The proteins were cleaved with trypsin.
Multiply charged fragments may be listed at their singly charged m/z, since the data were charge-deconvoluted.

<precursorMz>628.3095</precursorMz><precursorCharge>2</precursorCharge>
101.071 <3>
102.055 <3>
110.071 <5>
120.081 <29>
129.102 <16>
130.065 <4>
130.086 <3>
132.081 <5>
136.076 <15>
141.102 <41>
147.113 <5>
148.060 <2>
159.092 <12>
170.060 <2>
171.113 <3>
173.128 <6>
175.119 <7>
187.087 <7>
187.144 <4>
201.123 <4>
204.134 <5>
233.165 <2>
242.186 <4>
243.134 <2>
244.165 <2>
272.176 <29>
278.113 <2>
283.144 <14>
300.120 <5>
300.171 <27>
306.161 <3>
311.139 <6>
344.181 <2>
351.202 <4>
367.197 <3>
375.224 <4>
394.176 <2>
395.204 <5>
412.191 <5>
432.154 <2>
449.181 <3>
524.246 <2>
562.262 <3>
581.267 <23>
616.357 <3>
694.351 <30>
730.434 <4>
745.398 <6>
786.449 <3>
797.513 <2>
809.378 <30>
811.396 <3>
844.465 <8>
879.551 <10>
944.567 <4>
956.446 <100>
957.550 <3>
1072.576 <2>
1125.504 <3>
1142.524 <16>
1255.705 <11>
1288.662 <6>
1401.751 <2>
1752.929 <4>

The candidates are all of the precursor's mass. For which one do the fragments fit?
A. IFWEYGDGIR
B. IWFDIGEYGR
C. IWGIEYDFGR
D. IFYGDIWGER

B, namely IWFDIGEYGR.

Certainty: 99%
Interpreted peaks: 175.119 y1; 395.204 y3; 524.246 y4; 581.267 y5; 694.351 y6; 809.378 y7; 956.446 y8; 1142.524 y9; 300.171 b2; 562.262 b4; 1125.504 y9-NH3; 272.176 a2; 171.113 internal IG; 449.181 internal WFD; 102.055 E immonium; 120.081 F immonium; 136.076 Y immonium; 159.092 W immonium